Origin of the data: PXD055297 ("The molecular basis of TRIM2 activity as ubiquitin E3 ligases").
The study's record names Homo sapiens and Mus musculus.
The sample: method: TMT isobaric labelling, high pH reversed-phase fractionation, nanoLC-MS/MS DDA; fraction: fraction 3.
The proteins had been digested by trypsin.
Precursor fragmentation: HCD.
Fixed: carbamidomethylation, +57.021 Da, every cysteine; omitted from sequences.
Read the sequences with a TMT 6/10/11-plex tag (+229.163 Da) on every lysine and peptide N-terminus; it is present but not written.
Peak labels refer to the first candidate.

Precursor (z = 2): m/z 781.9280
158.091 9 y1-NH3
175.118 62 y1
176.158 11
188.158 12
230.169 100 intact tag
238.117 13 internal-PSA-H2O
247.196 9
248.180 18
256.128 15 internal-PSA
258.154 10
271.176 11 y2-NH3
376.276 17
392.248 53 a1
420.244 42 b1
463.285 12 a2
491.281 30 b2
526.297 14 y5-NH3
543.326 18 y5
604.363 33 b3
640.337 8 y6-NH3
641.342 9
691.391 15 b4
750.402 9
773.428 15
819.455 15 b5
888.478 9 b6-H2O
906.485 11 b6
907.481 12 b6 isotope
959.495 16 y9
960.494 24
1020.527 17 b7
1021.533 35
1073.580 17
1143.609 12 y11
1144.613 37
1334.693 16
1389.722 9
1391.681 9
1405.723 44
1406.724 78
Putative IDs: {"W[+3.9949]ALSQSNPSALR": "90%"}
Modified residues: oxidation to kynurenine on W1; Chemical formula: C65[13C]4H112N19[15N]O21; Error: -0.1 ppm; Explained intensity: 58%; Organism: Homo sapiens; Neutral mass: 1561.841 Da